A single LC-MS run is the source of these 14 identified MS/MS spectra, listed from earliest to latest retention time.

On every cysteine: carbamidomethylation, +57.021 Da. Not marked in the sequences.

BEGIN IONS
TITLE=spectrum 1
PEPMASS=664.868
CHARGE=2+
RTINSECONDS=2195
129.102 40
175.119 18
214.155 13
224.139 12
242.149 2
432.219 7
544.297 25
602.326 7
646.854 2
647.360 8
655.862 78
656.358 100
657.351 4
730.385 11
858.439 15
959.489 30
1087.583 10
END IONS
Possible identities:
#1 QLKTQQAVAADR: very strong, 99%
Molecular formula: C55H97N19O19 | Bonds covered: 7 of 11
Interpreted peaks: precursor-NH3(2+) (656.358), precursor-H2O(2+) (655.862), y9 (959.489), y10(2+) (544.297), y1 (175.119), y8 (858.439), a2 (214.155), b2-H2O (224.139), y7 (730.385), y10 (1087.583), y4 (432.219), y6 (602.326), b2 (242.149)

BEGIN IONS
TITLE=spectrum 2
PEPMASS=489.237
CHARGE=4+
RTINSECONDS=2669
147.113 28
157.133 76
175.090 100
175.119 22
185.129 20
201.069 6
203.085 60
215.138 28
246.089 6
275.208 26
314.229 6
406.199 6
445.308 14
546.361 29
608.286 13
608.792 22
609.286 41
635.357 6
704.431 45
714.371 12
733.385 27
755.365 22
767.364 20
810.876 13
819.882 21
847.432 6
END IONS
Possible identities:
#1 MALEGKDDNEM[+15.9949]GTTAVKK: strong, 90%
Molecular formula: C79H136N22O31S2 | Bonds covered: 8 of 17
Interpreted peaks: a2 (175.090), int. AL-CO (157.133), b2 (203.085), y7 (704.431), y5 (546.361), y1 (147.113), y2 (275.208), y14(2+) (755.365), y15(2+) (819.882), int. AL (185.129), y4 (445.308), y15-H2O(2+) (810.876)

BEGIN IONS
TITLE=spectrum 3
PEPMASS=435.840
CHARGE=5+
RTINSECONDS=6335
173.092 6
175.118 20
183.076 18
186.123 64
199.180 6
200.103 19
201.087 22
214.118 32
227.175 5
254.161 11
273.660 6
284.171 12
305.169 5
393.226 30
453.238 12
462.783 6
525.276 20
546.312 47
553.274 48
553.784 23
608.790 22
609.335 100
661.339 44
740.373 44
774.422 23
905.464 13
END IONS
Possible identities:
#1 RPVGDKLSVNGVNVMPEVHK: strong, 90%
Molecular formula: C94H159N29O28S | Bonds covered: 5 of 19
Interpreted peaks: y5 (609.335), y6 (740.373), b4-NH3 (393.226), b5 (525.276), y2 (284.171), b2 (254.161), y5(2+) (305.169)

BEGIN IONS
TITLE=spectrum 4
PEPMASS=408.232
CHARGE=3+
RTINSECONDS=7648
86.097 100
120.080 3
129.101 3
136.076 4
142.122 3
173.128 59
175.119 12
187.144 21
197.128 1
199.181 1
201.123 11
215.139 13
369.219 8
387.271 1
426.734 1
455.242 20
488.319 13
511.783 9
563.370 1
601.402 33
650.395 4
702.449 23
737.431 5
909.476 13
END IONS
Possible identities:
#1 SLIGDSSFLKR: very strong, 99%
Molecular formula: C54H91N15O17 | Bonds covered: 7 of 10
Interpreted peaks: immonium L/I (86.097), a2 (173.128), y8(2+) (455.242), y8 (909.476), y1 (175.119), b2 (201.123), y9(2+) (511.783), y6(2+) (369.219), y6 (737.431), y5 (650.395), immonium F (120.080), y7(2+) (426.734), y4 (563.370)
Looks chimeric with: ITLTLVR (2+, m/z 408.27): b2 (215.139), y3 (387.271), y4 (488.319), y5 (601.402), y6 (702.449)

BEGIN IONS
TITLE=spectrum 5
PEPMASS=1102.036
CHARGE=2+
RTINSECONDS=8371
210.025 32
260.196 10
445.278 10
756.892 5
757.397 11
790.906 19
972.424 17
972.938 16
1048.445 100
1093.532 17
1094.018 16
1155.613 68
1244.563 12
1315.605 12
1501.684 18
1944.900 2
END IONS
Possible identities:
#1 FMTGADRPGDPVAWQENAIK: strong, 90%
Molecular formula: C97H147N27O30S | Bonds covered: 7 of 19
Interpreted peaks: b10 (1048.445), y10 (1155.613), y14(2+) (790.906), b14 (1501.684), precursor-NH3(2+) (1093.532), b18(2+) (972.424), b12 (1244.563), b13 (1315.605), y2 (260.196), y4 (445.278)

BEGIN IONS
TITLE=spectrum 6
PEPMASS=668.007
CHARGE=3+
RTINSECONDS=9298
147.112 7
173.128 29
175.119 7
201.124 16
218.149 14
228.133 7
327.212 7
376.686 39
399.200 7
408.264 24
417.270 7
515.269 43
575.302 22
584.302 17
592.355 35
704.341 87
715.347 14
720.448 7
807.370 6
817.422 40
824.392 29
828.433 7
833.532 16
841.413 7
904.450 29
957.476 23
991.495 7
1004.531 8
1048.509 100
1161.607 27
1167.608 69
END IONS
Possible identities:
#1 INGNIGNSALGSSIEEEVAK: very strong, 99%
Molecular formula: C83H140N24O33 | Bonds covered: 11 of 19
Interpreted peaks: y10 (1048.509), y6 (704.341), y7 (817.422), y8 (904.450), b9-NH3 (824.392), y11 (1161.607), y5 (575.302), y2-NH3 (201.124), y2 (218.149), b2 (228.133), b9 (841.413), y1 (147.112), y9 (991.495), b4 (399.200)
Looks chimeric with: RAVPPAKLPLELAEPGWR (3+, m/z 667.38): y1 (175.119), b3 (327.212), y4 (515.269), b6 (592.355), y6 (715.347), b7 (720.448), y7 (828.433), b8 (833.532), y8 (957.476), y10 (1167.608)

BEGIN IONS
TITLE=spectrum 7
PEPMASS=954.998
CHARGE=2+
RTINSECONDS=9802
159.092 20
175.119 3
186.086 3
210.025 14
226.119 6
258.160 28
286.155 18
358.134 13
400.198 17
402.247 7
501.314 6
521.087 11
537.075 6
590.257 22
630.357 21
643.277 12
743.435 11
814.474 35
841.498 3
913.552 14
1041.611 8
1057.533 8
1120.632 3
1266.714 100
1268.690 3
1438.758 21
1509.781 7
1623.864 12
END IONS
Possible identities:
#1 WVNAGDPQQVAIEVNIR: very strong, 99%
Molecular formula: C84H133N25O26 | Bonds covered: 12 of 16
Interpreted peaks: y11 (1266.714), y7 (814.474), a2 (258.160), y13 (1438.758), y5 (630.357), immonium W (159.092), b2 (286.155), b3 (400.198), y8 (913.552), int. NAGD (358.134), y15 (1623.864), b6 (643.277), y6 (743.435), y9 (1041.611), y3 (402.247), y14 (1509.781), y4 (501.314), int. PQ (226.119), y1 (175.119), int. NA (186.086)

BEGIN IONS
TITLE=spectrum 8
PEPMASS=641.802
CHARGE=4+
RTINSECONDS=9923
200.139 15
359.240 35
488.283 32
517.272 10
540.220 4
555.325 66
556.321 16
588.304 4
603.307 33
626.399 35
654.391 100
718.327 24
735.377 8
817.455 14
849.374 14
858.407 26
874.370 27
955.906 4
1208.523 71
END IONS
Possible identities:
#1 VREIGVYCELHPFDMDDEAIR: strong, 90%
Molecular formula: C111H170N30O36S2 | Bonds covered: 9 of 20
Interpreted peaks: b6 (654.391), y10 (1208.523), b5 (555.325), y3 (359.240), a6 (626.399), y5 (603.307), y4 (488.283), y14(2+) (874.370), b14(2+) (858.407), y6 (718.327), y7 (849.374), b7 (817.455), int. CELH (540.220), y15(2+) (955.906)

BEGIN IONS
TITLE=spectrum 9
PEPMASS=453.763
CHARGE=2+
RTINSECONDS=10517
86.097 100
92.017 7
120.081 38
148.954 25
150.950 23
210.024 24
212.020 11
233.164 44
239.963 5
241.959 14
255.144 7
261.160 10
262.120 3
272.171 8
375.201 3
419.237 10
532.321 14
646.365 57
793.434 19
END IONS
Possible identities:
#1 IFNLFPR: very strong, 99%
Molecular formula: C45H67N11O9 | Bonds covered: 5 of 6
Interpreted peaks: immonium L/I (86.097), y5 (646.365), a2 (233.164), immonium F (120.081), y6 (793.434), y4 (532.321), b2 (261.160), y3 (419.237), y2 (272.171), y2-NH3 (255.144), b3 (375.201), int. FN (262.120)

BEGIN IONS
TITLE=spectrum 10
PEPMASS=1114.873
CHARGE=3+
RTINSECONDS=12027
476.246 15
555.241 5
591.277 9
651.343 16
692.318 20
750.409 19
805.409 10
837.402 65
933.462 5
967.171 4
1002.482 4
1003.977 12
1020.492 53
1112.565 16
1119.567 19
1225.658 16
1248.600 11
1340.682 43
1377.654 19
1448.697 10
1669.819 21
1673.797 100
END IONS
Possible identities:
#1 ELHSAIVSFQIDPTMPQAEEVSQITDATER: very strong, 99%
Molecular formula: C143H228N38O52S | Bonds covered: 16 of 29
Interpreted peaks: y15 (1673.797), y15(2+) (837.402), y9 (1020.492), b12 (1340.682), b15 (1669.819), y6 (692.318), y10 (1119.567), b7 (750.409), y12 (1377.654), b10 (1112.565), b6 (651.343), b11 (1225.658), y4 (476.246), y11 (1248.600), y7 (805.409), y13 (1448.697), y5 (591.277), y8 (933.462), int. PQAEE (555.241), y9-H2O (1002.482)

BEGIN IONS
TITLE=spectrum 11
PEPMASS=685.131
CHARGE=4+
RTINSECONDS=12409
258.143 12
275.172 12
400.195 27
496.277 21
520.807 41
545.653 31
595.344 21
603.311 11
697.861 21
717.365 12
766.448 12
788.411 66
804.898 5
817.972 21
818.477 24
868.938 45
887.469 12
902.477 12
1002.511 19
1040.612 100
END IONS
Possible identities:
#1 YVHIGFAVDTPDGLLVPVIKNVDQK: strong, 90%
Molecular formula: C127H201N31O36 | Bonds covered: 9 of 24
Interpreted peaks: y9 (1040.612), b7 (788.411), y9(2+) (520.807), y15(3+) (545.653), b3 (400.195), y15(2+) iso1 (818.477), int. PDGLLV (595.344), y15(2+) (817.972), int. PDGLL (496.277), b9 (1002.511), b8 (887.469), b6 (717.365), y2-NH3 (258.143), y2 (275.172), y5 (603.311)

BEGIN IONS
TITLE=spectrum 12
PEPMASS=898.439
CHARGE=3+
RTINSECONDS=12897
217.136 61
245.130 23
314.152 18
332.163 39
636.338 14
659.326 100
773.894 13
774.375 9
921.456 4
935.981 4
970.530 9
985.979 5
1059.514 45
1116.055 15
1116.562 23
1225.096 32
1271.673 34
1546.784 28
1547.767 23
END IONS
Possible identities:
#1 MLSMLFETGHPWLTFKDPCNLR: strong, 90%
Molecular formula: C122H185N31O32S3 | Bonds covered: 8 of 21
Interpreted peaks: y5 (659.326), a2 (217.136), y17(2+) (1059.514), b3 (332.163), y20(2+) (1225.096), y12 (1546.784), y18(2+) iso1 (1116.562), b2 (245.130), b3-H2O (314.152), y18(2+) (1116.055), y12(2+) (773.894), y16(2+) (985.979), y15(2+) (921.456)

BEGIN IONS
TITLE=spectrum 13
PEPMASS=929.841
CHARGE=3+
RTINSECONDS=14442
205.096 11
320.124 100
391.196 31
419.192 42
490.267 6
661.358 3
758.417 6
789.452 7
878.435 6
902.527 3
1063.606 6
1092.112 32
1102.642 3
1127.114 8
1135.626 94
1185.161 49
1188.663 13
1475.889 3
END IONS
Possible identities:
#1 GFDVVSGGTQNHLFLLSLIKQEISGK: strong, 90%
Molecular formula: C126H203N33O38 | Bonds covered: 11 of 25
Interpreted peaks: b3 (320.124), y21(2+) (1135.626), y22(2+) (1185.161), b4 (419.192), y20(2+) (1092.112), a4 (391.196), b2 (205.096), y21-NH3(2+) (1127.114), y7 (789.452), y19(2+) (1063.606), b17-NH3(2+) (878.435), y10 (1102.642), y8 (902.527), y13 (1475.889), y6 (661.358)

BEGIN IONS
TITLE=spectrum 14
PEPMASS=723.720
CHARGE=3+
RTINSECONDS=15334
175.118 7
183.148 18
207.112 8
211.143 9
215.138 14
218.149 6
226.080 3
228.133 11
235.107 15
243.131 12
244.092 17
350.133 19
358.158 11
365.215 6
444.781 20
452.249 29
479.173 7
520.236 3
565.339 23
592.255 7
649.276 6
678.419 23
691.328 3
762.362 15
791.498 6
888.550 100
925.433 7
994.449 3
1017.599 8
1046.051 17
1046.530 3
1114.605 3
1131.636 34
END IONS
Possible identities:
#1 IEDYAVAYLNEPLLLSFAK: very strong, 99%
Molecular formula: C103H157N21O30 | Bonds covered: 15 of 18
Interpreted peaks: y8 (888.550), y10 (1131.636), y4 (452.249), y6 (678.419), y5 (565.339), y8(2+) (444.781), int. DYA (350.133), int. PL-CO (183.148), int. NE (244.092), int. YA (235.107), b7 (762.362), a2 (215.138), b2 (243.131), b3 (358.158), int. LN (228.133), int. PL (211.143), int. YA-CO (207.112), y9 (1017.599), b5 (592.255), int. EDYA (479.173), b8 (925.433), y3 (365.215), y7 (791.498), y2 (218.149), int. NE-H2O (226.080), b6 (691.328), int. YLNE (520.236), y10-NH3 (1114.605)

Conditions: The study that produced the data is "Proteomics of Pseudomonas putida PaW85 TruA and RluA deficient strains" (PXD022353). The specimen is from Pseudomonas putida KT2440. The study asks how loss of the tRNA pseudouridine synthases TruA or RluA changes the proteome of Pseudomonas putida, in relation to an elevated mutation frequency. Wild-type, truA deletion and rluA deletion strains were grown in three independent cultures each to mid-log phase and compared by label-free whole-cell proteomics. Conditions of this sample: strain: PaW85 (KT2440 isogenic); material: whole cells; genotype: wild type; medium: M9 glucose + casamino acids; time: mid-log phase. Protease for the digest: trypsin. Tandem mass spectra were obtained on LTQ Orbitrap XL.